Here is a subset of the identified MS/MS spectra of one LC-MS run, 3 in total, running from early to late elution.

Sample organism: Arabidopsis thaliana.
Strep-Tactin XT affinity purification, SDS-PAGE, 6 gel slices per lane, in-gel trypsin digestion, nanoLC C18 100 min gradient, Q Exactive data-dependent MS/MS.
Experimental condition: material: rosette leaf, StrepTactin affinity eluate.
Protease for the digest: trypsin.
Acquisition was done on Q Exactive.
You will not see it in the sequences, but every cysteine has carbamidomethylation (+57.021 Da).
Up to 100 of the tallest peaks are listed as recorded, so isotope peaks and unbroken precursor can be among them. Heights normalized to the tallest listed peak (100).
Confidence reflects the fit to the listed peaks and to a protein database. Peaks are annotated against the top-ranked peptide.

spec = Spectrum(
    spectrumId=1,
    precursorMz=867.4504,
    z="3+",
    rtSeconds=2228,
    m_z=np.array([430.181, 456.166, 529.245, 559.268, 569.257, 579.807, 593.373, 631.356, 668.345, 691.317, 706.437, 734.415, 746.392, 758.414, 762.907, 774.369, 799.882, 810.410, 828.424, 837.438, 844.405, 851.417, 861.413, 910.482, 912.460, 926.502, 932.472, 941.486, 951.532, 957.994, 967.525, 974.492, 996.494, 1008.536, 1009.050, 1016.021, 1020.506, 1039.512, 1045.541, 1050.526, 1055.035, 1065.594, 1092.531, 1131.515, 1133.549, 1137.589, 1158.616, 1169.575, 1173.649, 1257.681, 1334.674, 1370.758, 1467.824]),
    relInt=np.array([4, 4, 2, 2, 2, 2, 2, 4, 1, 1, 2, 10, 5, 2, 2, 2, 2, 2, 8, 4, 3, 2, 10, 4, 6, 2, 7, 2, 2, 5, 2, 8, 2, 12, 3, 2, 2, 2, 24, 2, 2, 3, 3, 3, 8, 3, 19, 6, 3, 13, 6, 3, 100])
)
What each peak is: [(631.36, "y5+"), (746.39, "y6+ +D"), (861.41, "y7+ +D"), (974.49, "y8+ +I"), (1045.54, "y9+ +A"), (1158.62, "y10+ +L"), (579.81, "y10++"), (1257.68, "y11+ +V"), (1370.76, "y12+ +I"), (1467.82, "y13+ +P"), (734.42, "y13++"), (957.99, "y17++"), (569.26, "b6-H2O+"), (1169.58, "b22-NH3++")]
Candidate: LDDGSVVNM(ox)SVPIVLAIDDEQKAR
Assignment confidence: 0.90
Next best: none
Share of listed intensity explained: 63% | Order taken from the database: L1-V7, N8-V11, E20-R24

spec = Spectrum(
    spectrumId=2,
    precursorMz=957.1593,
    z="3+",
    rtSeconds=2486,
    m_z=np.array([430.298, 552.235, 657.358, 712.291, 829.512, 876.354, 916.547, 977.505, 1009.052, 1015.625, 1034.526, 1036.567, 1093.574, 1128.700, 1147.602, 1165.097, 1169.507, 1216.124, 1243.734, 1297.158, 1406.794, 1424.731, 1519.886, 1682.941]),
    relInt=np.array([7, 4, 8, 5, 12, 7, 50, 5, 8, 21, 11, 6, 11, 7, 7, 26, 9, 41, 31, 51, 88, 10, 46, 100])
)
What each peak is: [(430.30, "y4+"), (829.51, "y8+"), (916.55, "y9+ +S"), (1015.63, "y10+ +V"), (1128.70, "y11+ +L"), (1243.73, "y12+ +D"), (1406.79, "y13+ +Y"), (1519.89, "y14+ +I"), (1682.94, "y15+ +Y"), (1165.10, "y22++"), (1297.16, "y24++ +YT"), (1169.51, "b11-H2O+")]
Candidate: YIYTGSNDSSVYIYDLVSGDKVAVLK
Assignment confidence: 0.90
Next best: none
Share of listed intensity explained: 78% | Order taken from the database: Y1-I2, Y3-T4, G5-V11, G19-V22, A23-K26

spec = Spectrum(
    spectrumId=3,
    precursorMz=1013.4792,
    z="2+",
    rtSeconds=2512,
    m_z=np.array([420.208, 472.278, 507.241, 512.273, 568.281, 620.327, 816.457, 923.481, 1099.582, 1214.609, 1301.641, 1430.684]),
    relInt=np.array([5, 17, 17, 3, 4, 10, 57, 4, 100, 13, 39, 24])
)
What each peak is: [(420.21, "y4+"), (507.24, "y5+ +S"), (620.33, "y6+ +I"), (1099.58, "y10+"), (1214.61, "y11+ +D"), (1301.64, "y12+ +S"), (1430.68, "y13+ +E"), (512.27, "PVISD internal")]
Candidate: GYIDFESDPWPVISDSAK
Assignment confidence: 0.90
Next best: none
Share of listed intensity explained: 72% | Order taken from the database: G1-F5, P9-V12, D15-K18